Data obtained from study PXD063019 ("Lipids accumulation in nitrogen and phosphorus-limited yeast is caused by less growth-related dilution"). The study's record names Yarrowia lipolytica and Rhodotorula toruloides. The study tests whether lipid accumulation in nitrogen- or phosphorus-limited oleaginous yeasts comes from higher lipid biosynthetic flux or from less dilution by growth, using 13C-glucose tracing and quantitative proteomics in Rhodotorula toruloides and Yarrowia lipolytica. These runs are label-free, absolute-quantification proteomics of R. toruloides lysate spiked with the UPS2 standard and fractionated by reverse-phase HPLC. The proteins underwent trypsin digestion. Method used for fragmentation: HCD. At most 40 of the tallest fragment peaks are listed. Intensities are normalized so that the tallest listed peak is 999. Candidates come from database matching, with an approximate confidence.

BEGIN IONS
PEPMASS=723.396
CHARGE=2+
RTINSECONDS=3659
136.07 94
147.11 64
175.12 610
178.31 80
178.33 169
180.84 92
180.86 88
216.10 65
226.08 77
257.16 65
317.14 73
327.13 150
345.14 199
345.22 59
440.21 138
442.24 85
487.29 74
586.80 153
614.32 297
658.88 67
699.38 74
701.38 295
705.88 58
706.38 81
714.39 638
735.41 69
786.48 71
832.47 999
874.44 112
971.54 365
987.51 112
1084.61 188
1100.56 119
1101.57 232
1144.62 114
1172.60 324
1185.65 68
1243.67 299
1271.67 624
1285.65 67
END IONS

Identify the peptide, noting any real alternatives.
[Acetyl]-SNTLRPYLNAVR [0.99]

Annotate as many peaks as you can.
* 832.47 = y7
* 714.39 = precursor-18^2+
* 1271.67 = b11
* 175.12 = y1
* 971.54 = y8-17
* 1172.60 = b10
* 1243.67 = a11
* 614.32 = b5
* 1101.57 = b9
* 345.14 = b3
* 1084.61 = y9-17
* 586.80 = b10^2+
* 327.13 = b3-18
* 440.21 = b4-18
* 987.51 = b8
* 874.44 = b7
* 136.07 = immonium Y
* 442.24 = y4-17
* 226.08 = b2-18
* 317.14 = a3
* 735.41 = y6
* 658.88 = y11^2+
* 216.10 = a2
* 257.16 = y2-17
* 345.22 = y3

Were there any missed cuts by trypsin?
The peptide contains none.